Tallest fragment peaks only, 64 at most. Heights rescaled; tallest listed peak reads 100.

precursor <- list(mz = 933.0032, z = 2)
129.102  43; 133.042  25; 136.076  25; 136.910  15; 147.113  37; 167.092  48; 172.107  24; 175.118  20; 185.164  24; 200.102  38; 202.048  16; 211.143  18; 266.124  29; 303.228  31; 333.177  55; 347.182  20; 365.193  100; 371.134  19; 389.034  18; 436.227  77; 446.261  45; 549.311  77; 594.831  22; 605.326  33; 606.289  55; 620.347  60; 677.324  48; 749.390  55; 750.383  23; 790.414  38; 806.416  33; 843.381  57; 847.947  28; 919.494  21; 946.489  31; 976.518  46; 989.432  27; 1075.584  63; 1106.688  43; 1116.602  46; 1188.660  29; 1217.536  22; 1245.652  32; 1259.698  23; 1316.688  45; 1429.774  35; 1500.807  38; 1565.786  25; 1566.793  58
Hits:
* VAH[Carbamidomethyl]ALAEGLGVIAC[Carbamidomethyl]IGEK (moderate, 70%)
Peak identities: 365.193 b3, 436.227 b4, 549.311 b5, 1075.584 b11, 620.347 b6, 333.177 y3, 749.390 b7, 606.289 y5, 677.324 y6, 1116.602 y11, 976.518 b10, 1316.688 y13, 446.261 y4, 129.102 y1-H2O, 1500.807 y15, 790.414 y7, 147.113 y1, 1429.774 y14, 806.416 b8, 1245.652 y12, 946.489 y9, 1188.660 b12, 266.124 internal-AH[Carbamidomethyl], 847.947 y16^2, 133.042 immonium C(cam), 1259.698 b13, 594.831 b12^2, 919.494 b9, 347.182 b3-H2O

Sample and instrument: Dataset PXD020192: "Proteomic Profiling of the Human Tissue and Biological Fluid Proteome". Sample: Homo sapiens. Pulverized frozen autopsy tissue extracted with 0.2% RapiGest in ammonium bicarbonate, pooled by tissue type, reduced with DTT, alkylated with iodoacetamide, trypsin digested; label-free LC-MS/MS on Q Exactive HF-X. Experimental condition: material: medulla oblongata; clinical group: normal. The digestion used trypsin. Fragmentation used: HCD.